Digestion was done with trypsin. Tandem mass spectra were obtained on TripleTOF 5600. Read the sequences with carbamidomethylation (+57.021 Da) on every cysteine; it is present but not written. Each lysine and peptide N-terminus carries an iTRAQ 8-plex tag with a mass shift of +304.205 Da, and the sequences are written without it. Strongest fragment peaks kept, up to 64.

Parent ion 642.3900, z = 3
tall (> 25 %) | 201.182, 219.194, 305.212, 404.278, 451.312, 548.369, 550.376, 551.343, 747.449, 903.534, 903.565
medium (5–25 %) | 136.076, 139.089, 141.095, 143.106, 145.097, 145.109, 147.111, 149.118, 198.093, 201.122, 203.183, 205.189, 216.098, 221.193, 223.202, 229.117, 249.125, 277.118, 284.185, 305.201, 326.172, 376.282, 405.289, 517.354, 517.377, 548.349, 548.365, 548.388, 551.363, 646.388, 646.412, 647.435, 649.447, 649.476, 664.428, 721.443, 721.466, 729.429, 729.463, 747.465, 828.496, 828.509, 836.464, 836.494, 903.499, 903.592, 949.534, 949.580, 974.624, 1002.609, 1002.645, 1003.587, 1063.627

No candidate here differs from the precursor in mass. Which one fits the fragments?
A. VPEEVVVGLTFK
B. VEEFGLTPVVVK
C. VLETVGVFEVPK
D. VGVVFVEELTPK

Final answer: C, VLETVGVFEVPK.

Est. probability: 99%
Ions assigned:
b1	404.278
y2	548.369
y1	451.312
b6	903.534
b4	747.449
cleaved tag	305.212
b7	1002.609
b3	646.412
b2	517.354
a1	376.282
b4-H2O	729.429
y3	647.435
b5-H2O	828.509